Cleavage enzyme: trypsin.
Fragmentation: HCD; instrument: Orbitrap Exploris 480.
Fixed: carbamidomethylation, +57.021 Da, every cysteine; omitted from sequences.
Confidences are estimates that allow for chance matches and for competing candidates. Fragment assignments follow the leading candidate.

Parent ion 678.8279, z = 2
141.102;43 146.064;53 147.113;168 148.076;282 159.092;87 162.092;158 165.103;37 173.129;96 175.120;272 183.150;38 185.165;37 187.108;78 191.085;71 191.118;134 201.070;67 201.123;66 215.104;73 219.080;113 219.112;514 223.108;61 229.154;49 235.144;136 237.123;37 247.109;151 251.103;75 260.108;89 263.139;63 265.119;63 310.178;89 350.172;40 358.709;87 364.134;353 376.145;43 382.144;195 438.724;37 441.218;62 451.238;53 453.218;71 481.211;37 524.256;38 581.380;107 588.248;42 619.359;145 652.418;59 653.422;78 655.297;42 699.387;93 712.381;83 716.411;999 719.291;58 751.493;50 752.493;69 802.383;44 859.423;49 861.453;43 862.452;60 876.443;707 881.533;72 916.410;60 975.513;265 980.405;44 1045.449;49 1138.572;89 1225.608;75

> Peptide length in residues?
Length: 11 residues.

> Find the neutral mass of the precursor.
M = (m/z − 1.00728) × 2 = 1355.641 Da.

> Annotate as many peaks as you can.
y1 +R 175.120, y5 619.359, y6 +P 716.411, y6 2+ 358.709, y7 +C 876.443, y7 2+ 438.724, y8 +V 975.513, y9 +Y 1138.572, y10 +S 1225.608, b2 +MS 219.080, b3 +Y 382.144, b4 +V 481.211, y6-NH3 699.387, y7-NH3 859.423, b2-H2O 201.070, b3-H2O 364.134, a2 191.085, a4 453.218, SY-CO internal 223.108, YV-CO internal 235.144, SY internal 251.103, VC internal 260.108, YV internal 263.139, SYV internal 350.172

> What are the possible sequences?
MSYVCPPSFIR
Confidence: secure, 99%

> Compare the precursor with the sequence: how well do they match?
That is an error of +3.4 ppm, since the calculated m/z is 678.8256.

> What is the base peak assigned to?
The identity of the m/z 716.411 peak is y6: the last 6 residues (PPSFIR), charge 1+.

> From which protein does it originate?
C-type lectin domain-containing protein (A0A8R1WGG8), residues 36 to 46.

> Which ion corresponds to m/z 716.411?
m/z 716.411: y6, the last 6 residues (PPSFIR), charge 1+.